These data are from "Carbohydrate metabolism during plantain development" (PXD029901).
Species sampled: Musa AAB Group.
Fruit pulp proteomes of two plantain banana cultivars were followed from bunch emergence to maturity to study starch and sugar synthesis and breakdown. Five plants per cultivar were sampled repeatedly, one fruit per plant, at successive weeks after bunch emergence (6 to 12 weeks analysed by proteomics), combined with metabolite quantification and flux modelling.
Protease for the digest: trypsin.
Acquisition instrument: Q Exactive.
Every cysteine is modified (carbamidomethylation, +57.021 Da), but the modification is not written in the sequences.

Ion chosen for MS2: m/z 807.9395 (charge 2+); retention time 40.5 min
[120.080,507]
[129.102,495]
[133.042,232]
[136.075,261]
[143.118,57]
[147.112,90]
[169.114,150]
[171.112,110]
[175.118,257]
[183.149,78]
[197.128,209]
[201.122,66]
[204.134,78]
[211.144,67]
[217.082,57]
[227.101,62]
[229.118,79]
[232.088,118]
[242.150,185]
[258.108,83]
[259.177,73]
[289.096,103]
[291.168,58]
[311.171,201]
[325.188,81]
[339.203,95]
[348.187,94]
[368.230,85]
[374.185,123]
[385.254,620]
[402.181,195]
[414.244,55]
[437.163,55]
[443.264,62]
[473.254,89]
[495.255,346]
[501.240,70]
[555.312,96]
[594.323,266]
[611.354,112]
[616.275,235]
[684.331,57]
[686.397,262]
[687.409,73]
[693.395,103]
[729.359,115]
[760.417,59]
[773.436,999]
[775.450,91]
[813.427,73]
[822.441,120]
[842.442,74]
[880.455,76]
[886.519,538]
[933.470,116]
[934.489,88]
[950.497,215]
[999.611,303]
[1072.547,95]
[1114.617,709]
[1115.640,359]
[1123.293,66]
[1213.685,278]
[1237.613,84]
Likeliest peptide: LGACVDLISGMIPIR, very strong
Elemental formula: C70H123N19O20S2
Calculated mass: 1613.8633 Da
Intensity explained: 52%
Backbone bonds with an ion: 10 of 14
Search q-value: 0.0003
Protein: (wild Malaysian banana) hypothetical protein (GSMUA_150830.1, A0A804JCM9)
Measured neutral mass: 1613.864 Da
Ions assigned: y(1) = 175.118; y(3) = 385.254; y(6) = 686.397; y(7) = 773.436; y(8) = 886.519; y(9) = 999.611; y(10) = 1114.617; y(11) = 1213.685; b(2) = 171.112; b(3) = 242.150; b(4) = 402.181; b(5) = 501.240; b(6) = 616.275; b(7) = 729.359; b(8) = 842.442; y(3)-NH3 = 368.230; a(2) = 143.118; a(4) = 374.185; a(5) = 473.254; IP-CO internal = 183.149; IS internal = 201.122; IP internal = 211.144; DL internal = 229.118; GAC internal = 289.096; imm. C(cam) = 133.042